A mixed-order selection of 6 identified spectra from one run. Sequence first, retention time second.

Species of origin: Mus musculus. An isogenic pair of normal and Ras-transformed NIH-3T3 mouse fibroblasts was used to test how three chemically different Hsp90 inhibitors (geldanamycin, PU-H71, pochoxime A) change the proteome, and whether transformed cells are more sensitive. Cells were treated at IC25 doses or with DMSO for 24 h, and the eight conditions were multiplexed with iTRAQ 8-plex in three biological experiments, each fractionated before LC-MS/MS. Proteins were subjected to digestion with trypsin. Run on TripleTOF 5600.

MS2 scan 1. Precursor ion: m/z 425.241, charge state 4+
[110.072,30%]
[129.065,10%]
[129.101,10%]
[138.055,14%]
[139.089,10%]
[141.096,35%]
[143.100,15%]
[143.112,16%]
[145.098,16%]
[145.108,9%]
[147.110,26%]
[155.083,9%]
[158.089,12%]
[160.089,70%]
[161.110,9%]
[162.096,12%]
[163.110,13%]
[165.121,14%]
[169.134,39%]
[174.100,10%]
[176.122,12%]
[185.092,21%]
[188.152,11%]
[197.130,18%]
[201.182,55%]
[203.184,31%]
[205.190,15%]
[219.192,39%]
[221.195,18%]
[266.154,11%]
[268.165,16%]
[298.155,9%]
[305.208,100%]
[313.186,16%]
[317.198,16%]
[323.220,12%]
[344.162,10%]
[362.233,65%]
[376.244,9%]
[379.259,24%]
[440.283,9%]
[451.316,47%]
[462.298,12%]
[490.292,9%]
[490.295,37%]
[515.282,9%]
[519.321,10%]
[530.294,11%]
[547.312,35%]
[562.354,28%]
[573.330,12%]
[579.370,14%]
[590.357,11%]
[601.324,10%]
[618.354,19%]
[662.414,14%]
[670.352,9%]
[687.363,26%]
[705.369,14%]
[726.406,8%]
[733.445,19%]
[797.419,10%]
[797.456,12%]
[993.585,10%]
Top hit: [iTRAQ8plex]-GQGASPVAM[Oxidation]QK[iTRAQ8plex]
How sure: 99%
Lower-ranked matches: none
Assignments:
[110.072,30%] = n/a
[129.065,10%] = n/a
[129.101,10%] = n/a
[138.055,14%] = n/a
[139.089,10%] = n/a
[141.096,35%] = n/a
[143.100,15%] = n/a
[143.112,16%] = n/a
[145.098,16%] = n/a
[145.108,9%] = n/a
[147.110,26%] = n/a
[155.083,9%] = n/a
[158.089,12%] = n/a
[160.089,70%] = n/a
[161.110,9%] = n/a
[162.096,12%] = n/a
[163.110,13%] = n/a
[165.121,14%] = n/a
[169.134,39%] = n/a
[174.100,10%] = n/a
[176.122,12%] = n/a
[185.092,21%] = n/a
[188.152,11%] = n/a
[197.130,18%] = n/a
[201.182,55%] = n/a
[203.184,31%] = n/a
[205.190,15%] = n/a
[219.192,39%] = n/a
[221.195,18%] = n/a
[266.154,11%] = n/a
[268.165,16%] = internal PVA
[298.155,9%] = n/a
[305.208,100%] = n/a
[313.186,16%] = n/a
[317.198,16%] = n/a
[323.220,12%] = n/a
[344.162,10%] = n/a
[362.233,65%] = b(1)
[376.244,9%] = n/a
[379.259,24%] = n/a
[440.283,9%] = n/a
[451.316,47%] = y(1)
[462.298,12%] = a(2)
[490.292,9%] = b(2)
[490.295,37%] = n/a
[515.282,9%] = n/a
[519.321,10%] = a(3)
[530.294,11%] = b(3)-NH3
[547.312,35%] = b(3)
[562.354,28%] = y(2)-NH3
[573.330,12%] = n/a
[579.370,14%] = y(2)
[590.357,11%] = a(4)
[601.324,10%] = b(4)-NH3
[618.354,19%] = b(4)
[662.414,14%] = y(3)-CH4SO
[670.352,9%] = n/a
[687.363,26%] = b(5)-H2O
[705.369,14%] = n/a
[726.406,8%] = y(3)
[733.445,19%] = y(4)-CH4SO
[797.419,10%] = n/a
[797.456,12%] = y(4)
[993.585,10%] = y(6)
Eluted at 11.9 min

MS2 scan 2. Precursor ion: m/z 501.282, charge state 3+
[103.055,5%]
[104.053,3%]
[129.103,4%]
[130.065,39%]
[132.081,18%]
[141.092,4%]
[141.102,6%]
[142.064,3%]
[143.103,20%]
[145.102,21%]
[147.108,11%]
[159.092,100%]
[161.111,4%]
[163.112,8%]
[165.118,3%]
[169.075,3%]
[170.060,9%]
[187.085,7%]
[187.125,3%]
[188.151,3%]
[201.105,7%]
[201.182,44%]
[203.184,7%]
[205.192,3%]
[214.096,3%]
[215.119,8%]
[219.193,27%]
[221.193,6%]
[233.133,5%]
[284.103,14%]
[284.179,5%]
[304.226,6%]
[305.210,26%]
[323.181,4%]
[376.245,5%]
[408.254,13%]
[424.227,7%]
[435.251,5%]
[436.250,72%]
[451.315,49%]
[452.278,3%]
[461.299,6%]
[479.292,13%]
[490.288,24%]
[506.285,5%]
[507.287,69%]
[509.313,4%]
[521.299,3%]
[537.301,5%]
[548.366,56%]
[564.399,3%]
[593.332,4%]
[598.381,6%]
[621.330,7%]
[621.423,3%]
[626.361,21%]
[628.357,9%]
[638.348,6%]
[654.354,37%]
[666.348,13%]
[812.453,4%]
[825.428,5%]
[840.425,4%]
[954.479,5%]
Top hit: [iTRAQ8plex]-MAFWNPK[iTRAQ8plex]
How sure: 99%
Lower-ranked matches: none
Assignments:
[103.055,5%] = n/a
[104.053,3%] = immonium M
[129.103,4%] = n/a
[130.065,39%] = n/a
[132.081,18%] = n/a
[141.092,4%] = n/a
[141.102,6%] = n/a
[142.064,3%] = n/a
[143.103,20%] = n/a
[145.102,21%] = n/a
[147.108,11%] = n/a
[159.092,100%] = immonium W
[161.111,4%] = n/a
[163.112,8%] = n/a
[165.118,3%] = n/a
[169.075,3%] = n/a
[170.060,9%] = n/a
[187.085,7%] = n/a
[187.125,3%] = n/a
[188.151,3%] = n/a
[201.105,7%] = n/a
[201.182,44%] = n/a
[203.184,7%] = n/a
[205.192,3%] = n/a
[214.096,3%] = n/a
[215.119,8%] = n/a
[219.193,27%] = n/a
[221.193,6%] = n/a
[233.133,5%] = n/a
[284.103,14%] = n/a
[284.179,5%] = n/a
[304.226,6%] = n/a
[305.210,26%] = whole tag
[323.181,4%] = n/a
[376.245,5%] = n/a
[408.254,13%] = a(1)
[424.227,7%] = n/a
[435.251,5%] = n/a
[436.250,72%] = b(1)
[451.315,49%] = y(1)
[452.278,3%] = n/a
[461.299,6%] = n/a
[479.292,13%] = a(2)
[490.288,24%] = n/a
[506.285,5%] = n/a
[507.287,69%] = b(2)
[509.313,4%] = n/a
[521.299,3%] = n/a
[537.301,5%] = n/a
[548.366,56%] = y(2)
[564.399,3%] = n/a
[593.332,4%] = n/a
[598.381,6%] = n/a
[621.330,7%] = n/a
[621.423,3%] = n/a
[626.361,21%] = a(3)
[628.357,9%] = n/a
[638.348,6%] = n/a
[654.354,37%] = b(3)
[666.348,13%] = n/a
[812.453,4%] = n/a
[825.428,5%] = n/a
[840.425,4%] = b(4)
[954.479,5%] = b(5)
Eluted at 34.8 min

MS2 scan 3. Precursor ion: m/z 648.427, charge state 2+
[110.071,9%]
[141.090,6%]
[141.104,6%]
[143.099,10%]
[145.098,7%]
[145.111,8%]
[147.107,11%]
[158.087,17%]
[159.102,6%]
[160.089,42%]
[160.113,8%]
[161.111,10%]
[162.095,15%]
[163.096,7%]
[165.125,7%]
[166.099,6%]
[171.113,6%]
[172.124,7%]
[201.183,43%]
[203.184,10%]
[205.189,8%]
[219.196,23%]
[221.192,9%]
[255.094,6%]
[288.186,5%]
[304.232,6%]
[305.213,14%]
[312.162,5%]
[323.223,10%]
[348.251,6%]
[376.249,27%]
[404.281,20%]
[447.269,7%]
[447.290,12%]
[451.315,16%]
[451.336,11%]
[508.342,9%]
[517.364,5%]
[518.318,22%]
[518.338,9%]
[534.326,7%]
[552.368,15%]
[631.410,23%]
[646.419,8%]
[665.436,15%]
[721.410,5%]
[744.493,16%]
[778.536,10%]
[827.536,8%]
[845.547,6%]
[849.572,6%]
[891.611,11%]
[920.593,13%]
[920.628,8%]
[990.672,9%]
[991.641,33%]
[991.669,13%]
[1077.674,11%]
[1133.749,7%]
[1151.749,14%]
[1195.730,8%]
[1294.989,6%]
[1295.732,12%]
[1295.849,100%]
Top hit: [iTRAQ8plex]-AAALLTK[iTRAQ8plex]
How sure: 99%
Lower-ranked matches: none
Assignments:
[110.071,9%] = n/a
[141.090,6%] = n/a
[141.104,6%] = n/a
[143.099,10%] = n/a
[145.098,7%] = n/a
[145.111,8%] = n/a
[147.107,11%] = n/a
[158.087,17%] = n/a
[159.102,6%] = n/a
[160.089,42%] = n/a
[160.113,8%] = n/a
[161.111,10%] = n/a
[162.095,15%] = n/a
[163.096,7%] = n/a
[165.125,7%] = n/a
[166.099,6%] = n/a
[171.113,6%] = n/a
[172.124,7%] = n/a
[201.183,43%] = n/a
[203.184,10%] = n/a
[205.189,8%] = n/a
[219.196,23%] = n/a
[221.192,9%] = n/a
[255.094,6%] = n/a
[288.186,5%] = n/a
[304.232,6%] = n/a
[305.213,14%] = whole tag
[312.162,5%] = n/a
[323.223,10%] = n/a
[348.251,6%] = a(1)
[376.249,27%] = b(1)
[404.281,20%] = n/a
[447.269,7%] = n/a
[447.290,12%] = b(2)
[451.315,16%] = y(1)
[451.336,11%] = n/a
[508.342,9%] = n/a
[517.364,5%] = n/a
[518.318,22%] = b(3)
[518.338,9%] = n/a
[534.326,7%] = n/a
[552.368,15%] = y(2)
[631.410,23%] = b(4)
[646.419,8%] = n/a
[665.436,15%] = n/a
[721.410,5%] = n/a
[744.493,16%] = b(5)
[778.536,10%] = y(4)
[827.536,8%] = b(6)-H2O
[845.547,6%] = b(6)
[849.572,6%] = y(5)
[891.611,11%] = n/a
[920.593,13%] = n/a
[920.628,8%] = n/a
[990.672,9%] = n/a
[991.641,33%] = n/a
[991.669,13%] = n/a
[1077.674,11%] = n/a
[1133.749,7%] = n/a
[1151.749,14%] = n/a
[1195.730,8%] = n/a
[1294.989,6%] = n/a
[1295.732,12%] = n/a
[1295.849,100%] = parent
Eluted at 27.8 min

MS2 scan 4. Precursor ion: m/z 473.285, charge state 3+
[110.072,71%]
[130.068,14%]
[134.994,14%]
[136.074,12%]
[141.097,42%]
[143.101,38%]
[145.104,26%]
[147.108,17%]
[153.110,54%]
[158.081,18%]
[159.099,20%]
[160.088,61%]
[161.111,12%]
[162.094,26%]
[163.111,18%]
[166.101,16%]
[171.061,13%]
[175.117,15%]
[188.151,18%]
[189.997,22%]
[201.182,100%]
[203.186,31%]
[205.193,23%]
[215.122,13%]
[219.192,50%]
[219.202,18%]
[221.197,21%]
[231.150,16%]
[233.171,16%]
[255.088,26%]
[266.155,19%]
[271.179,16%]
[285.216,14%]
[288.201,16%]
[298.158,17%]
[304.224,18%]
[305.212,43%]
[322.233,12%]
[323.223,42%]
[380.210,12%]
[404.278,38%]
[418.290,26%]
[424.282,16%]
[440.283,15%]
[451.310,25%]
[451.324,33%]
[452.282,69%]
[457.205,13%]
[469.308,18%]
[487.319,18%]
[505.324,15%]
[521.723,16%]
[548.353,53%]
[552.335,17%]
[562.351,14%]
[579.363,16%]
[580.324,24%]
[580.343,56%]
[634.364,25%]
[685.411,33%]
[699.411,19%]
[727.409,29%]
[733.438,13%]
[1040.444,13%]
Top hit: [iTRAQ8plex]-VTEVHFLLR
How sure: 99%
Lower-ranked matches: none
Assignments:
[110.072,71%] = immonium H
[130.068,14%] = n/a
[134.994,14%] = n/a
[136.074,12%] = n/a
[141.097,42%] = n/a
[143.101,38%] = n/a
[145.104,26%] = n/a
[147.108,17%] = n/a
[153.110,54%] = n/a
[158.081,18%] = n/a
[159.099,20%] = n/a
[160.088,61%] = n/a
[161.111,12%] = n/a
[162.094,26%] = n/a
[163.111,18%] = n/a
[166.101,16%] = n/a
[171.061,13%] = n/a
[175.117,15%] = y(1)
[188.151,18%] = n/a
[189.997,22%] = n/a
[201.182,100%] = n/a
[203.186,31%] = n/a
[205.193,23%] = n/a
[215.122,13%] = n/a
[219.192,50%] = n/a
[219.202,18%] = n/a
[221.197,21%] = n/a
[231.150,16%] = n/a
[233.171,16%] = n/a
[255.088,26%] = n/a
[266.155,19%] = n/a
[271.179,16%] = y(2)-NH3
[285.216,14%] = n/a
[288.201,16%] = y(2)
[298.158,17%] = n/a
[304.224,18%] = n/a
[305.212,43%] = whole tag
[322.233,12%] = n/a
[323.223,42%] = n/a
[380.210,12%] = n/a
[404.278,38%] = b(1)
[418.290,26%] = n/a
[424.282,16%] = n/a
[440.283,15%] = n/a
[451.310,25%] = n/a
[451.324,33%] = n/a
[452.282,69%] = n/a
[457.205,13%] = n/a
[469.308,18%] = n/a
[487.319,18%] = b(2)-H2O
[505.324,15%] = b(2)
[521.723,16%] = n/a
[548.353,53%] = y(4)
[552.335,17%] = n/a
[562.351,14%] = n/a
[579.363,16%] = n/a
[580.324,24%] = n/a
[580.343,56%] = n/a
[634.364,25%] = b(3)
[685.411,33%] = y(5)
[699.411,19%] = n/a
[727.409,29%] = n/a
[733.438,13%] = b(4)
[1040.444,13%] = n/a
Eluted at 35.8 min

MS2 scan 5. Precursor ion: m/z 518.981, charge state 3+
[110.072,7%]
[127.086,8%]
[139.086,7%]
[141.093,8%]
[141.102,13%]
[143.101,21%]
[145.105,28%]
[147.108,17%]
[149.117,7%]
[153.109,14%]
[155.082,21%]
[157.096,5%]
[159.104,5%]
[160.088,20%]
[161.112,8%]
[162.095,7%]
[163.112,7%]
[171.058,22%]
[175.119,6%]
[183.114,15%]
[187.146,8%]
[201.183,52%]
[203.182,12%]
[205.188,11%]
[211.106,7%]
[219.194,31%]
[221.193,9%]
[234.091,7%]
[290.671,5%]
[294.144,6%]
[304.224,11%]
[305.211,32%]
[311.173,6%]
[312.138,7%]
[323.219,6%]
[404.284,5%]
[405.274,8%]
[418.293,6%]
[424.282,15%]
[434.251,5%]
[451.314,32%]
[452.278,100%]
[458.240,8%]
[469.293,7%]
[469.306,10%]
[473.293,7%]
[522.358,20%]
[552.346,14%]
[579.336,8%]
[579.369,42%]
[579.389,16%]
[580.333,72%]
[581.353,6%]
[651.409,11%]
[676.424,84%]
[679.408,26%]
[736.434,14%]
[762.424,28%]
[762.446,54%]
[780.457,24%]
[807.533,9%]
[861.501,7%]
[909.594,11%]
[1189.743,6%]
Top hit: [iTRAQ8plex]-FQVTVPGAK[iTRAQ8plex]
How sure: 99%
Lower-ranked matches: none
Assignments:
[110.072,7%] = n/a
[127.086,8%] = internal PG-CO
[139.086,7%] = n/a
[141.093,8%] = n/a
[141.102,13%] = n/a
[143.101,21%] = n/a
[145.105,28%] = n/a
[147.108,17%] = n/a
[149.117,7%] = n/a
[153.109,14%] = n/a
[155.082,21%] = internal PG
[157.096,5%] = n/a
[159.104,5%] = n/a
[160.088,20%] = n/a
[161.112,8%] = n/a
[162.095,7%] = n/a
[163.112,7%] = n/a
[171.058,22%] = n/a
[175.119,6%] = n/a
[183.114,15%] = n/a
[187.146,8%] = n/a
[201.183,52%] = n/a
[203.182,12%] = n/a
[205.188,11%] = n/a
[211.106,7%] = n/a
[219.194,31%] = n/a
[221.193,9%] = n/a
[234.091,7%] = n/a
[290.671,5%] = n/a
[294.144,6%] = n/a
[304.224,11%] = n/a
[305.211,32%] = whole tag
[311.173,6%] = n/a
[312.138,7%] = n/a
[323.219,6%] = n/a
[404.284,5%] = n/a
[405.274,8%] = n/a
[418.293,6%] = n/a
[424.282,15%] = a(1)
[434.251,5%] = n/a
[451.314,32%] = y(1)
[452.278,100%] = b(1)
[458.240,8%] = n/a
[469.293,7%] = n/a
[469.306,10%] = n/a
[473.293,7%] = n/a
[522.358,20%] = y(2)
[552.346,14%] = y(8)++
[579.336,8%] = n/a
[579.369,42%] = y(3)
[579.389,16%] = n/a
[580.333,72%] = b(2)
[581.353,6%] = n/a
[651.409,11%] = a(3)
[676.424,84%] = y(4)
[679.408,26%] = b(3)
[736.434,14%] = n/a
[762.424,28%] = n/a
[762.446,54%] = b(4)-H2O
[780.457,24%] = b(4)
[807.533,9%] = n/a
[861.501,7%] = b(5)-H2O
[909.594,11%] = n/a
[1189.743,6%] = n/a
Eluted at 29.4 min

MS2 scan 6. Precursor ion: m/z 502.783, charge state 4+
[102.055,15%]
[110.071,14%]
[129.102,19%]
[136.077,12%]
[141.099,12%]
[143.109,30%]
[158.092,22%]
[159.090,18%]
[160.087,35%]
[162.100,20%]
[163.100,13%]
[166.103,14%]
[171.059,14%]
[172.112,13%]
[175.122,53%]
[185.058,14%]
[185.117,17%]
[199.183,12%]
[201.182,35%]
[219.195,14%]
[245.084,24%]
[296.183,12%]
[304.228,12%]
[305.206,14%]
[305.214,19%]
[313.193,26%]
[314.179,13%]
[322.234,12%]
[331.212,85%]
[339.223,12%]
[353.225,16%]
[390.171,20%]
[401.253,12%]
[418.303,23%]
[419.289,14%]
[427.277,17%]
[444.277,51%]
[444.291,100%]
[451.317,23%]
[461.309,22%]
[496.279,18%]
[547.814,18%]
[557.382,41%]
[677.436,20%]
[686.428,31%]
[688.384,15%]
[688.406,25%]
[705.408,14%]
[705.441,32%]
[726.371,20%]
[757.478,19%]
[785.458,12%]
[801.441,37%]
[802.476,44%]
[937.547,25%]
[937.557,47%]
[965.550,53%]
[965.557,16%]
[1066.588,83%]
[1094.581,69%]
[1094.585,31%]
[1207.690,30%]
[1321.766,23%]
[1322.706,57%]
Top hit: [iTRAQ8plex]-RPFPYEIDEILGVR
How sure: 99%
Lower-ranked matches: none
Assignments:
[102.055,15%] = immonium E
[110.071,14%] = n/a
[129.102,19%] = n/a
[136.077,12%] = immonium Y
[141.099,12%] = n/a
[143.109,30%] = n/a
[158.092,22%] = y(1)-NH3
[159.090,18%] = n/a
[160.087,35%] = n/a
[162.100,20%] = n/a
[163.100,13%] = n/a
[166.103,14%] = n/a
[171.059,14%] = n/a
[172.112,13%] = n/a
[175.122,53%] = y(1)
[185.058,14%] = n/a
[185.117,17%] = n/a
[199.183,12%] = n/a
[201.182,35%] = n/a
[219.195,14%] = n/a
[245.084,24%] = n/a
[296.183,12%] = n/a
[304.228,12%] = n/a
[305.206,14%] = n/a
[305.214,19%] = whole tag
[313.193,26%] = n/a
[314.179,13%] = y(3)-NH3
[322.234,12%] = n/a
[331.212,85%] = y(3)
[339.223,12%] = n/a
[353.225,16%] = b(3)++
[390.171,20%] = n/a
[401.253,12%] = n/a
[418.303,23%] = n/a
[419.289,14%] = n/a
[427.277,17%] = n/a
[444.277,51%] = n/a
[444.291,100%] = y(4)
[451.317,23%] = n/a
[461.309,22%] = b(1)
[496.279,18%] = n/a
[547.814,18%] = n/a
[557.382,41%] = y(5)
[677.436,20%] = a(3)
[686.428,31%] = y(6)
[688.384,15%] = n/a
[688.406,25%] = b(3)-NH3
[705.408,14%] = n/a
[705.441,32%] = b(3)
[726.371,20%] = b(9)++
[757.478,19%] = n/a
[785.458,12%] = b(4)-NH3
[801.441,37%] = y(7)
[802.476,44%] = b(4)
[937.547,25%] = n/a
[937.557,47%] = a(5)
[965.550,53%] = b(5)
[965.557,16%] = n/a
[1066.588,83%] = n/a
[1094.581,69%] = n/a
[1094.585,31%] = b(6)
[1207.690,30%] = b(7)
[1321.766,23%] = n/a
[1322.706,57%] = b(8)
Eluted at 46.6 min